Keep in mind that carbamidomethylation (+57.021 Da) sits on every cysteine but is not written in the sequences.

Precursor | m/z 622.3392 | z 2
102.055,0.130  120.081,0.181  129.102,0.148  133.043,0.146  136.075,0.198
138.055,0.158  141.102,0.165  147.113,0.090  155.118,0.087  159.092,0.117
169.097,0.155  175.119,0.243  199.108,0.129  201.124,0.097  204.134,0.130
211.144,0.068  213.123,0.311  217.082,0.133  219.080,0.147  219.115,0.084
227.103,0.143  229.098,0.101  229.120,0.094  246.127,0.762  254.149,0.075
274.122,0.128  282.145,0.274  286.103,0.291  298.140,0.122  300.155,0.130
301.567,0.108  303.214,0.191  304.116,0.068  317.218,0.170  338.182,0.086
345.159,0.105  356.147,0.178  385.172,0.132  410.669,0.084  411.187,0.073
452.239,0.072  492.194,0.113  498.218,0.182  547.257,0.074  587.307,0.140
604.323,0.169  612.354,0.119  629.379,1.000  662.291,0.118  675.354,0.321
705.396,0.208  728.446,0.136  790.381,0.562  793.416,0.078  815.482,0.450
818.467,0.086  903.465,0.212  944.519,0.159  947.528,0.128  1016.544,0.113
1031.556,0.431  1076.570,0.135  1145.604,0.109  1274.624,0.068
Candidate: [+42.0106]-AVSESVPLLMR
Assignment confidence: 0.99
PTMs: acetylation on the N-terminus | Elemental formula: C54H94N14O17S | Bond coverage: 6 of 10 | Protein match: 3'(2'),5'-bisphosphate nucleotidase 1 (DPMN_095402, A0A9D4L9D6) | Position in protein: 2-12 | Neutral mass: 1242.664 Da
Identified fragments:
175.119 y1
629.379 y5
728.446 y6
815.482 y7
944.519 y8
1031.556 y9
213.123 b2
300.155 b3
612.354 y5-17
282.145 b3-18
411.187 b4-18
498.218 b5-18
286.103 internal SES-18
304.116 internal SES
102.055 immonium E

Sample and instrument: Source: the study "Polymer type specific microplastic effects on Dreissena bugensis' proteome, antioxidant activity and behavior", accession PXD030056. The biological material was derived from Dreissena rostriformis bugensis. Experimental condition: material: digestive gland. Digestion enzyme: trypsin. Spectrometer: Q Exactive HF-X.